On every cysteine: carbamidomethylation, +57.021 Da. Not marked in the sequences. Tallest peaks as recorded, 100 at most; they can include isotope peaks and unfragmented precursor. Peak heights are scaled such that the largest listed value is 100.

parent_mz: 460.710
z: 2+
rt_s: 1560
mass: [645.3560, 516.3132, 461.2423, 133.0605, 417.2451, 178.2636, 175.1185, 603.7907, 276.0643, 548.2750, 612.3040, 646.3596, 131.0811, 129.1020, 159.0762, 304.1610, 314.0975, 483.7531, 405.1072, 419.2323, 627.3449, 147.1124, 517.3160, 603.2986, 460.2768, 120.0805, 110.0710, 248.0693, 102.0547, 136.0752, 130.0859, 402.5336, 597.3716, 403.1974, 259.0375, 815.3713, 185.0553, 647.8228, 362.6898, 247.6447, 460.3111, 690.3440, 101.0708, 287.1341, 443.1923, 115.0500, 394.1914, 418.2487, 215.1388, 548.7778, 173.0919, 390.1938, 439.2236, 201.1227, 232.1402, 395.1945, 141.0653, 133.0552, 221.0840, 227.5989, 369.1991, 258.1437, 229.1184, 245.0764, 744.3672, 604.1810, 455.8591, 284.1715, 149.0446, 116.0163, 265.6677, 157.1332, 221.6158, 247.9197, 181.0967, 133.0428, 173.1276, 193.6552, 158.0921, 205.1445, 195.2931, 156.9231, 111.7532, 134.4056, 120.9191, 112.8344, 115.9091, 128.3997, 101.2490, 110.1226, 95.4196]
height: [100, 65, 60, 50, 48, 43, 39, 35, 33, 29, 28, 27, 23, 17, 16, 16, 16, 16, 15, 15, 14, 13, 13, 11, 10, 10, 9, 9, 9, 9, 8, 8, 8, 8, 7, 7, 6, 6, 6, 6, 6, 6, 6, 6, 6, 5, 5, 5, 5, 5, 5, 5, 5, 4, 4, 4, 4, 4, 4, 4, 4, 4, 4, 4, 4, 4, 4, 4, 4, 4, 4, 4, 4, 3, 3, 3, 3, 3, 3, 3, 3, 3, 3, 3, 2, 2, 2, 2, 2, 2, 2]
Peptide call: DCEVIER
How sure: 0.99
Other contenders: none
PTMs: only the fixed ones
Molecular formula: C36H61N11O15S
Share of listed intensity explained: 39%
Cleavages seen: 6 of 6
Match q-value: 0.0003
From protein: Dynamin-1-like protein (DNM1L, A0A096NYR0)
Order not fixed by the main ion series: none
Peak identities:
175.12,y1
304.16,y2
417.25,y3
516.31,y4
645.36,y5
403.20,y6++
276.06,b2
405.11,b3
158.09,y1-NH3
287.13,y2-NH3
627.34,y5-H2O
394.19,y6-H2O++
248.07,a2
102.05,E immonium
133.04,C(cam) immonium
418.25,y3 isotope
517.32,y4 isotope
646.36,y5 isotope

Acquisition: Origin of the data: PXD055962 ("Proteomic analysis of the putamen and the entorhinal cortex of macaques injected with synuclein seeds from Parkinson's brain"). Putamen and entorhinal cortex patches lysed in RIPA; 5 µg protein short SDS-PAGE, in-gel trypsin digestion, peptide extraction; label-free LC-MS/MS on Orbitrap Fusion Lumos. Experimental condition: organism: Papio (baboon). Protease used: trypsin. The peptide ions were fragmented by HCD; the mass spectrometer was Orbitrap Fusion Lumos.